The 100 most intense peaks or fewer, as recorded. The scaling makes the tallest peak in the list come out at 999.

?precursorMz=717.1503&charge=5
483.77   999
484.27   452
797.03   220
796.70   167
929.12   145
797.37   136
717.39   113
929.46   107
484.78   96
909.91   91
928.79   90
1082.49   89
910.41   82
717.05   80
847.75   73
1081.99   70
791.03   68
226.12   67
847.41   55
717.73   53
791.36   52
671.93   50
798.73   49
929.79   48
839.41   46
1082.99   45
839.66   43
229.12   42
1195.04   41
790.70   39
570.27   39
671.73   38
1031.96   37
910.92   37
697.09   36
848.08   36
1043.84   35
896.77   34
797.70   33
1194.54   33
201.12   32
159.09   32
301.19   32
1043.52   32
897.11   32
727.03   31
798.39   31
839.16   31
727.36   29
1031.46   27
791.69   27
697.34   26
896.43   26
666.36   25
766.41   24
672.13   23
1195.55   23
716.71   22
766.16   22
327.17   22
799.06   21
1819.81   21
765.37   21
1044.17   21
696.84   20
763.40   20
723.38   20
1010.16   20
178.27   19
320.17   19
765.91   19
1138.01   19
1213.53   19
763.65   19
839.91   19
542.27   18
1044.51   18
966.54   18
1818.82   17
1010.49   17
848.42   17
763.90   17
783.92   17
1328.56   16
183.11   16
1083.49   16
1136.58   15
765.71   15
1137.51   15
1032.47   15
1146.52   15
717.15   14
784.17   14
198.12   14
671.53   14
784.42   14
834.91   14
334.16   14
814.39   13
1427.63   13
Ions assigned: y9²⁺ at 483.77; y9²⁺+i at 484.27; y24³⁺+i at 929.12; y24³⁺+2i at 929.46; y9²⁺+2i at 484.78; y24³⁺ at 928.79; y22³⁺+i at 847.75; PQ internal at 226.12; y22³⁺ at 847.41; y29⁵⁺+2i at 671.93; y24³⁺+3i at 929.79; b2 at 229.12; PQTGW internal at 570.27; y29⁵⁺+i at 671.73; y22³⁺+2i at 848.08; y23³⁺+i at 896.77; a2 at 201.12; Imm-W at 159.09; y3 at 301.19; y23³⁺+2i at 897.11; y19³⁺ at 727.03; b7 at 798.39; y19³⁺+i at 727.36; y23³⁺ at 896.43; PRVPSE internal at 666.36; y29⁵⁺+3i at 672.13; PQT internal at 327.17; y20³⁺ at 765.37; y9 at 966.54; y22³⁺+3i at 848.42; y20³⁺+i at 765.71; precursor⁵⁺ at 717.15; PQ-CO internal at 198.12; y29⁵⁺ at 671.53
Candidates, best first:
#1 IDPQTGWPFFVDHNSRTTTWNDPRVPSEGPK - probable
PTMs: none
Matched intensity: 53%
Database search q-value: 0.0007
From protein: BAG family molecular chaperone regulator 3 (BAG3, O95817)
Protein's organism: Homo sapiens
Order not shown by the fragments: I1-D2, P3-W7, F10-V11, H13-D22, P23-E28, G29-K31

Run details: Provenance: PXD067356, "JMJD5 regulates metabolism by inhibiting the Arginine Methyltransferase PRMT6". Species listed for the study: Homo sapiens and Mus musculus. Recorded for this sample: genotype: JMJD5 wild type. Protease used: trypsin. The mass spectrometer used was Orbitrap Fusion Lumos, with HCD as the fragmentation method.